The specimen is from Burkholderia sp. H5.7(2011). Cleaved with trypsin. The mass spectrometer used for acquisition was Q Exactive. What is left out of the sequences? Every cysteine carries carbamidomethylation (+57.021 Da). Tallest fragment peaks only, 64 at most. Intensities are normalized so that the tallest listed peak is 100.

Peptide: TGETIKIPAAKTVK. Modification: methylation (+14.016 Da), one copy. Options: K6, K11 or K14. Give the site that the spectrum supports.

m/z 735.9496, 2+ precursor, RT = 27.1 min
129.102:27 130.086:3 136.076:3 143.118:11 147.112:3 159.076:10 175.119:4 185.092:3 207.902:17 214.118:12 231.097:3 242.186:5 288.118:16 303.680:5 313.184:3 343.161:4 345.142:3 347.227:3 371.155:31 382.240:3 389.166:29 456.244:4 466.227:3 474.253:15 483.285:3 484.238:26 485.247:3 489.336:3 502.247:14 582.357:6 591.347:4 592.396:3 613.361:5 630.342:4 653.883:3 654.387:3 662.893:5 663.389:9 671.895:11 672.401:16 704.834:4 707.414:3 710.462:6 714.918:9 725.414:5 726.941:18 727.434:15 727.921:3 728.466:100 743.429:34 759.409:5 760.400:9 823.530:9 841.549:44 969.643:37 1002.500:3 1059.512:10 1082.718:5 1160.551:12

The modification resides on K11; written in full, TGETIKIPAAK[+14.0157]TVK. Take y1+ at 147.112, b12++ at 613.361 and b13++ at 662.893: this evidence fits K11 and not K14. Take y7+ at 728.466, b7+ at 743.429 and y8+ at 841.549: this evidence fits K11 and not K6.

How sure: good
Labelled peaks: y1+ = 147.112; y3+ = 347.227; y4+ = 489.336; y7+ = 728.466; y8+ = 841.549; y9+ = 969.643; y10+ = 1082.718; y11++ = 592.396; b2+ = 159.076; b3+ = 288.118; b4+ = 389.166; b5+ = 502.247; b6+ = 630.342; b7+ = 743.429; b12++ = 613.361; b13++ = 662.893; y1-H2O+ = 129.102; y1-NH3+ = 130.086; y7-H2O+ = 710.462; y8-H2O+ = 823.530; b4-H2O+ = 371.155; b5-H2O+ = 484.238; b7-H2O+ = 725.414; b13-H2O++ = 653.883; b13-NH3++ = 654.387; a5+ = 474.253; prec-H2O++ = 726.941; prec-NH3++ = 727.434; int(ET) = 231.097; int(IK) = 242.186; int(PAAK[+14.0157]TV) = 582.357